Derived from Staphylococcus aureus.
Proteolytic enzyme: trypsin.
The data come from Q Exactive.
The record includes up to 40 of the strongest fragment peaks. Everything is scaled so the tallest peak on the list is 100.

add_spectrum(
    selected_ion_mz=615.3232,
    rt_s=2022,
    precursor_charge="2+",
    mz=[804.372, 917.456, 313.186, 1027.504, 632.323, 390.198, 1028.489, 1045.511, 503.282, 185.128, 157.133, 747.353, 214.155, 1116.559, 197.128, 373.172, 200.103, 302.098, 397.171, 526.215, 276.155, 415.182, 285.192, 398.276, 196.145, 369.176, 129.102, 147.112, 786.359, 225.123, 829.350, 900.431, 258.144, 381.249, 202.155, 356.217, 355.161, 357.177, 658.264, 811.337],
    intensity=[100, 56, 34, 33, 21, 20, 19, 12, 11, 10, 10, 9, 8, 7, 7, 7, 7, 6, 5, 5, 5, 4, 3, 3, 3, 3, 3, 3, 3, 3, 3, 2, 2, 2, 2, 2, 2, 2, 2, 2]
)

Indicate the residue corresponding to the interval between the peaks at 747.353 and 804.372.
Delta = 57.019; match: glycine (G) (residue mass 57.021).

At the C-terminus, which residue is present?
The residue is lysine (K).

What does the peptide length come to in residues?
Its length is 11 residues.

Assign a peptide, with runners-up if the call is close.
- LAQIGDEINEK - 0.99

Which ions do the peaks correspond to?
y1-H2O at 129.10, y1 at 147.11, a2 at 157.13, b2 at 185.13, internal AQ at 200.10, y2-H2O at 258.14, y2 at 276.16, a3 at 285.19, internal GDE at 302.10, b3 at 313.19, internal EIN at 357.18, y3-NH3 at 373.17, y3 at 390.20, internal IGDE at 415.18, y4 at 503.28, y5 at 632.32, y6 at 747.35, y7-H2O at 786.36, y7 at 804.37, y8-NH3 at 900.43, y8 at 917.46, y9-H2O at 1027.50, y9-NH3 at 1028.49, y9 at 1045.51, y10 at 1116.56

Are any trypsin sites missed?
No.

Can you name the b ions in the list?
b2 and b3.

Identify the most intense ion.
The ion y7 accounts for m/z 804.372: the last 7 residues (GDEINEK), charge 1+.